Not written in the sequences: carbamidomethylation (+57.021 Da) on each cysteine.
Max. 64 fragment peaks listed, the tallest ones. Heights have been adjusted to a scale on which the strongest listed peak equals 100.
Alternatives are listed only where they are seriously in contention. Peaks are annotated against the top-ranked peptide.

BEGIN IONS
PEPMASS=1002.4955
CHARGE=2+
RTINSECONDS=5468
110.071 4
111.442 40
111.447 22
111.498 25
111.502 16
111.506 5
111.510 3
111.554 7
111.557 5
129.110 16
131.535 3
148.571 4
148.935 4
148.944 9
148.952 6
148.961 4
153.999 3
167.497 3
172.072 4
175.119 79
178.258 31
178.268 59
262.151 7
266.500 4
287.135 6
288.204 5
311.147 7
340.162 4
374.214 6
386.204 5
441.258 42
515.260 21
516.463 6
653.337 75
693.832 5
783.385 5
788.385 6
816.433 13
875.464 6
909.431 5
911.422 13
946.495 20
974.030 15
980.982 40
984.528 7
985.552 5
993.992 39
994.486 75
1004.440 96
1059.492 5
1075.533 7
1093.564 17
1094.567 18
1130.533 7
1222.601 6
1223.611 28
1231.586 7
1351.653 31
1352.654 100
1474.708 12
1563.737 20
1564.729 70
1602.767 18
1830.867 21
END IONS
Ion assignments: [(175.12, "y1"), (287.14, "y2-NH3"), (386.20, "y3-NH3"), (441.26, "b4"), (653.34, "b6"), (875.46, "y8"), (911.42, "b8"), (946.50, "y9"), (993.99, "p-NH3(2+)"), (994.49, "p-NH3(2+) iso1"), (1093.56, "y10"), (1094.57, "y10 iso1"), (1222.60, "y11"), (1351.65, "y12"), (1563.74, "y14")]
Leading candidate: IGNRPDEEFATATAQVER
Probability correct: 90%
Runners-up: nothing close
Modifications: none | Elemental formula: C84H134N26O31 | Calculated monoisotopic mass: 2002.9708 Da | Error: +2.8 ppm | Explained intensity: 36% | Bonds covered: 7 of 17 | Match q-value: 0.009 | Protein: 2-oxo-4-hydroxy-4-carboxy-5-ureidoimidazoline decarboxylase (RHE_CH03141, Q2K5H9) | Protein's organism: Rhizobium etli | Neutral mass: 2002.976 Da | Residues whose order the peaks leave open: I1-R4, P5-D6, T11-E17

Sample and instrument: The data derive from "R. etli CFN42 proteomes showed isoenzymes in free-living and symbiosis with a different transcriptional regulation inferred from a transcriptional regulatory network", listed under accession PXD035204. The material is from Rhizobium etli CFN 42. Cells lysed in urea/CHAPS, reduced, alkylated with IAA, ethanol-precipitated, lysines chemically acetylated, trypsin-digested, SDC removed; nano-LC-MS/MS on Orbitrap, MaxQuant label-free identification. The sample: strain: CFN42; material: free-living cells; setting: free-living culture; time: 6 h growth; medium: minimal medium with ammonium chloride and succinate. The protease here was trypsin. Setup: LTQ, HCD.